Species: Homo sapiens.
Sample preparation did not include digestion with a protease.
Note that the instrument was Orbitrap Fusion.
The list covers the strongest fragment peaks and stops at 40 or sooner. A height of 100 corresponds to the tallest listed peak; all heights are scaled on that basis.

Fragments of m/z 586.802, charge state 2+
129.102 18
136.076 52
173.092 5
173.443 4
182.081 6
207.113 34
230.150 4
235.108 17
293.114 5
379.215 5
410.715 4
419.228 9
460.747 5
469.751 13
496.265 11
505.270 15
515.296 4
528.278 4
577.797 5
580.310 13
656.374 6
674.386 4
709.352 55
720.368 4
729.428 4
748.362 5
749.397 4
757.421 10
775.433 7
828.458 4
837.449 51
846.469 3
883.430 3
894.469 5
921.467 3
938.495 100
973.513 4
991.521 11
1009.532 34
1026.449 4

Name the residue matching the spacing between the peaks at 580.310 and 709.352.
The peaks are 129.042 apart, matching glutamate (E) with residue mass 129.043.

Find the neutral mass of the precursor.
It is 1171.589 Da, since (m/z − 1.00728) × 2 gives that value.

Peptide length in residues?
9 residues.

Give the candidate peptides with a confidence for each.
YATKERIEY
Probability correct: 99%

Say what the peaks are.
- 136.076: Y immonium
- 173.092: internal AT
- 182.081: y1
- 207.113: a2
- 230.150: internal TK
- 235.108: b2
- 293.114: y2-H2O
- 410.715: y6-NH3^2
- 419.228: y6^2
- 460.747: y7-H2O^2
- 469.751: y7^2
- 496.265: b8^2
- 505.270: y8^2
- 515.296: internal TKER
- 528.278: internal ERIE
- 577.797: precursor-H2O^2
- 580.310: y4
- 709.352: y5
- 749.397: b6
- 837.449: y6
- 921.467: y7-NH3
- 938.495: y7
- 973.513: b8-H2O
- 991.521: b8
- 1009.532: y8

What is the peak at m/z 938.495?
The peak at m/z 938.495 belongs to y7, i.e. the last 7 residues (TKERIEY), charge 1+.